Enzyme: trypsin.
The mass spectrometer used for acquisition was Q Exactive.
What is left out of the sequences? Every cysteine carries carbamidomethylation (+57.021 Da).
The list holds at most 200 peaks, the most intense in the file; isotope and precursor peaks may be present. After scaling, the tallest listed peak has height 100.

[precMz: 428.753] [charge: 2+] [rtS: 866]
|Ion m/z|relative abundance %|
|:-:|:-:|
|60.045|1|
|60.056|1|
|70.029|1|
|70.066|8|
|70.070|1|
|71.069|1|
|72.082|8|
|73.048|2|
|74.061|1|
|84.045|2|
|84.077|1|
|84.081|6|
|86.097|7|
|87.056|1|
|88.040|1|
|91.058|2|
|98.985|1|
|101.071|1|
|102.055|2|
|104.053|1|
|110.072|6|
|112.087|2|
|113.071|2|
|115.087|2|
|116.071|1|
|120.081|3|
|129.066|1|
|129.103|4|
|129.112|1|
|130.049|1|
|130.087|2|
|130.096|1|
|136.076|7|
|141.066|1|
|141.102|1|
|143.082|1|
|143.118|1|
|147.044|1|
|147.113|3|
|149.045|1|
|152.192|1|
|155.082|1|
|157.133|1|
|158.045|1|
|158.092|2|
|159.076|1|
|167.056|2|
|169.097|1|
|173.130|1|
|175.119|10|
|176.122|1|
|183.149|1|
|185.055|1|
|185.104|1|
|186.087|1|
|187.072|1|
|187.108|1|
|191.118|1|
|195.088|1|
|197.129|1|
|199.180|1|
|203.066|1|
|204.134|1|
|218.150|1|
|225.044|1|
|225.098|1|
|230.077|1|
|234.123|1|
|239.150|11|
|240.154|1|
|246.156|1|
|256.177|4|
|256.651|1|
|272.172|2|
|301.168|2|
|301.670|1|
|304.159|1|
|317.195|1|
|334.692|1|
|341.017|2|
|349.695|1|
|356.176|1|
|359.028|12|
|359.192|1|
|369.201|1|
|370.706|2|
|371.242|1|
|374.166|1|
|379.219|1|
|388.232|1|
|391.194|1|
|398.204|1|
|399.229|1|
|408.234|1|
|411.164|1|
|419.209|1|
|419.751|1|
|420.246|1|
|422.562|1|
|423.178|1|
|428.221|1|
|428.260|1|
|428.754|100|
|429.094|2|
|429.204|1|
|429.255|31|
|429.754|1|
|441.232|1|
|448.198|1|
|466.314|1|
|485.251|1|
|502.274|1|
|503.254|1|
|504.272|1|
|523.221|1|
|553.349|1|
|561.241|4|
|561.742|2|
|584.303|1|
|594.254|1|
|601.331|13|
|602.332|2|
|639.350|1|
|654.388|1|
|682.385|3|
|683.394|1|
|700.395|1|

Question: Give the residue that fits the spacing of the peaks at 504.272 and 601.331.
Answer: gap=97.059; residue=proline (P); residue mass=97.053

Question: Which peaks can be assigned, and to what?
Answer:
m/z 428.754: precursor++
m/z 429.255: precursor++ isotope
m/z 601.331: y5
m/z 239.150: b2-NH3
m/z 175.119: y1
m/z 72.082: imm V
m/z 70.066: imm P
m/z 86.097: imm L/I
m/z 256.177: b2
m/z 682.385: b6
m/z 84.045: imm E-H2O
m/z 301.168: y5++
m/z 112.087: imm R-NH3
m/z 602.332: y5 isotope
m/z 102.055: imm E
m/z 158.092: y1-NH3
m/z 370.706: y6-NH3++
m/z 429.754: precursor++ 2nd isotope
m/z 379.219: y6++
m/z 391.194: y3
m/z 240.154: b2-NH3 isotope
m/z 553.349: b5
m/z 419.751: precursor-H2O++
m/z 176.122: y1 isotope
m/z 60.045: imm S
m/z 584.303: y5-NH3
m/z 683.394: b6 isotope
m/z 504.272: y4
m/z 301.670: y5++ isotope
m/z 71.069: imm P isotope
m/z 129.112: imm R
m/z 466.314: b4
m/z 374.166: y3-NH3
m/z 304.159: y2

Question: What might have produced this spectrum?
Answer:
1) VRPLSER: confident, 99%

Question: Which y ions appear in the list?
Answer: y1, y2, y3, y4, y5 and y6.

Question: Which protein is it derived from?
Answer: LexA repressor (lexA, A0A9W6LTB0, Methylocystis echinoides), residues 98 to 104 (shared; other genes: 1).

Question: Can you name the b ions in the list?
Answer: b2, b4, b5 and b6.

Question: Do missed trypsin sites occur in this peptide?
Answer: No site was missed.